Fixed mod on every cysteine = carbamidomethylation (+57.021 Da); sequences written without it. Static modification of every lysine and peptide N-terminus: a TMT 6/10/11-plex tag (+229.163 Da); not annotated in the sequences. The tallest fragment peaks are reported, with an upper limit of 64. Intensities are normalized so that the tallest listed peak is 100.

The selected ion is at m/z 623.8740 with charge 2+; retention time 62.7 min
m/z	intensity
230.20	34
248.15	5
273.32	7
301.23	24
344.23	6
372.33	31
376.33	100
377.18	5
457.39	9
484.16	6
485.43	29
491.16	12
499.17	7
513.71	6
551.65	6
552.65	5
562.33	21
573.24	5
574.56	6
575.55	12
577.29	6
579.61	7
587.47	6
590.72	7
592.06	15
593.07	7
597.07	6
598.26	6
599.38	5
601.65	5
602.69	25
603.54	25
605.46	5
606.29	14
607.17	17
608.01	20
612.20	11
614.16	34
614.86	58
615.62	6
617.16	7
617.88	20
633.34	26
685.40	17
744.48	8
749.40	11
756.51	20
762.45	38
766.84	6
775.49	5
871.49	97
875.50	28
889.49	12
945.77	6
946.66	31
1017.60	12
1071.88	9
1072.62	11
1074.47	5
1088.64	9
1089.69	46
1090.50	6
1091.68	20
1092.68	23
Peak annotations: 376.33: y1 +K | 562.33: y3 +AD | 633.34: y4 +A | 762.45: y5 +E | 875.50: y6 +I | 946.66: y7 +A | 301.23: b1 +A | 372.33: b2 +A | 485.43: b3 +I | 685.40: b5 +EA | 756.51: b6 +A | 871.49: b7 +D | 744.48: y5-H2O | 273.32: a1 | 344.23: a2 | 457.39: a3 | 614.86: precursor-H2O^2 | 377.18: y1 isotope
First choice: AAIEAADK [99%]
Formula: C49[13C]8H97N11[15N]2O17 | Calculated mass: 1245.7334 Da | Mass error: +0.0 ppm | Intensity explained: 51% | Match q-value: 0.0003 | From protein: CCDC77 protein (PAPYR_1818, A0ABQ8UTF5) | Species: Paratrimastix pyriformis

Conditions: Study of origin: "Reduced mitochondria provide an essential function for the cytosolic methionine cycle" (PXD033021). The sample under study is from Paratrimastix pyriformis. Conditions of this sample: material: cells; tmt channels: differential centrifugation subcellular fractions (LOPIT). Protein cleavage by trypsin. Fragmentation: CID; instrument: Orbitrap Fusion. MS2 resolution: low (0.5 m/z tolerance).